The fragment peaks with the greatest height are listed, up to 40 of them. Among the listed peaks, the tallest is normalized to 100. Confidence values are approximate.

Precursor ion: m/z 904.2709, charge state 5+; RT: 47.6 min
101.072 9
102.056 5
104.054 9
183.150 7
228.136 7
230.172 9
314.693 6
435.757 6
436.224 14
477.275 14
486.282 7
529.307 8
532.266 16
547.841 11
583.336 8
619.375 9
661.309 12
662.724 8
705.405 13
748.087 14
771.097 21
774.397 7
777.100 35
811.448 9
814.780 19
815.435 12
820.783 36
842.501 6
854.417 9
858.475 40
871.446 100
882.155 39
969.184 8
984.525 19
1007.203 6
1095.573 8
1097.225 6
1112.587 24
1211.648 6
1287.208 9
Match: [TMTpro]-K[TMTpro]LEDAEK[TMTpro]EEEQSMLAMEDEGTVQLPLEGHYR - very strong
Formula: C176[13C]21H317N43[15N]6O66S2; Backbone bonds with an ion: 16 of 30; Source protein: Sodium-driven chloride bicarbonate exchanger (Slc4a10, Q5DTL9); Protein positions: 1046-1076; Neutral mass: 4516.318 Da
Interpreted peaks:
532.266 → y4+
661.309 → y5+ +E
774.397 → y6+ +L
871.446 → y7+ +P
436.224 → y7++
984.525 → y8+ +L
1112.587 → y9+ +Q
1211.648 → y10+ +V
547.841 → b4++
619.375 → b8+++
705.405 → b10+++ +EE
748.087 → b11+++ +Q
777.100 → b12+++ +S
820.783 → b13+++ +M
1287.208 → b14++ +L
858.475 → b14+++
882.155 → b15+++ +A
1007.203 → b18+++ +MED
854.417 → y7-NH3+
1095.573 → y9-NH3+
228.136 → int. VQ
101.072 → immonium Q
102.056 → immonium E
104.054 → immonium M

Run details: Sampled organism(s): Mus musculus. Experimental condition: material: medial prefrontal cortex. Proteolysis was carried out with trypsin. The data come from Orbitrap Fusion Lumos.